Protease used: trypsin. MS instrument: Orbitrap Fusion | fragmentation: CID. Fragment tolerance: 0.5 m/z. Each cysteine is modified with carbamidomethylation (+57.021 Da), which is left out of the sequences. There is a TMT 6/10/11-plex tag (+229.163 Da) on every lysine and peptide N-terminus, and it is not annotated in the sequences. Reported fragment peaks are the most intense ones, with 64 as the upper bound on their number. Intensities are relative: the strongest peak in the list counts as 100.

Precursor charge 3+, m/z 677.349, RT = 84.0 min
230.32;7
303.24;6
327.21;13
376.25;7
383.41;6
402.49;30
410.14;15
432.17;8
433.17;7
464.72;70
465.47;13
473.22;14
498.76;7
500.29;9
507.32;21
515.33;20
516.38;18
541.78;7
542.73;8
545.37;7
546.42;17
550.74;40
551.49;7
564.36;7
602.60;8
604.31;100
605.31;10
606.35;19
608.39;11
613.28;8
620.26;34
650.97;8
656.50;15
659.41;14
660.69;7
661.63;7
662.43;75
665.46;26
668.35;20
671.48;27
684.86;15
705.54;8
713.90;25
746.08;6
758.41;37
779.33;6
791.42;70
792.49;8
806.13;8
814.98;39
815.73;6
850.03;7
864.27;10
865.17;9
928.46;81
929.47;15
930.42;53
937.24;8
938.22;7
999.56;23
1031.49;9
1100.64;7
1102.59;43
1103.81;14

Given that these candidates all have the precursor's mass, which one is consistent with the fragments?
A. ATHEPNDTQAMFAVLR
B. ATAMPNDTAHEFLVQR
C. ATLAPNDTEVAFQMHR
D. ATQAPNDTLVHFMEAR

Candidate B, ATAMPNDTAHEFLVQR.

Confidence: 99%
Peak annotations: y2 at 303.24, y7²⁺ at 464.72, b3 at 473.22, y8²⁺ at 500.29, b8-H2O²⁺ at 507.32, y4 at 515.33, y9-H2O²⁺ at 541.78, b9-H2O²⁺ at 542.73, y9²⁺ at 550.74, b4 at 604.31, b4 isotope at 605.31, y10²⁺ at 608.39, b10²⁺ at 620.26, y11-H2O²⁺ at 656.50, y5 at 662.43, y11²⁺ at 665.46, precursor-H2O³⁺ at 671.48, b11²⁺ at 684.86, y12²⁺ at 713.90, b12²⁺ at 758.41, y13²⁺ at 779.33, y6 at 791.42, y6 isotope at 792.49, b13-H2O²⁺ or y14-H2O²⁺ at 806.13, y14²⁺ or b13²⁺ at 814.98, b14²⁺ at 864.27, y7 at 928.46, y7 isotope at 929.47, b7 at 930.42, y8 at 999.56, b8 at 1031.49, y9 at 1100.64, b9 at 1102.59